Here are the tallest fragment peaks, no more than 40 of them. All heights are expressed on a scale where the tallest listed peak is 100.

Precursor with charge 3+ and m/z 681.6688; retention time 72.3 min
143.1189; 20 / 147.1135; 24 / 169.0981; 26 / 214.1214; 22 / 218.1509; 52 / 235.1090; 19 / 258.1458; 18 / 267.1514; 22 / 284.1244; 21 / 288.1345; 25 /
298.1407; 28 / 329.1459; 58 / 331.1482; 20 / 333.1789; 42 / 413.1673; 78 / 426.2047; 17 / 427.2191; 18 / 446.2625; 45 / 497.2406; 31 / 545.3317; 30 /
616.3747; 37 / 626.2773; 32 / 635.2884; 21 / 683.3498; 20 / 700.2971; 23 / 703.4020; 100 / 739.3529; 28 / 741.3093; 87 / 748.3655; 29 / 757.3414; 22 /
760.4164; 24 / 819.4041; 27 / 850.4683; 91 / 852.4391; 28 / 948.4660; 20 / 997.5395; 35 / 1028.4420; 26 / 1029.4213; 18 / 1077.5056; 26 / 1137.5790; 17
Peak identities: 703.4020 y7, 850.4683 y8, 741.3093 b7, 413.1673 internal-DPAE, 329.1459 b3, 218.1509 y2, 446.2625 y4, 333.1789 y3, 616.3747 y6, 997.5395 y9, 626.2773 b6, 497.2406 b5, 545.3317 y5, 298.1407 internal-PAE, 169.0981 internal-PA, 1028.4420 b10-H2O, 147.1135 y1, 214.1214 b2, 284.1244 internal-DPA, 235.1090 internal-FS, 258.1458 internal-SAV, 426.2047 b4
Likeliest peptide: (cam)-VGDPAEDFGTFFSAVIDAK 0.75

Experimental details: Sample species: Homo sapiens. Recorded for this sample: material: kidney biopsy, formalin-fixed paraffin-embedded; clinical group: focal segmental glomerulosclerosis (children). The proteins were cleaved with trypsin. The fragmentation method was HCD, and the measurements were made on Q Exactive HF.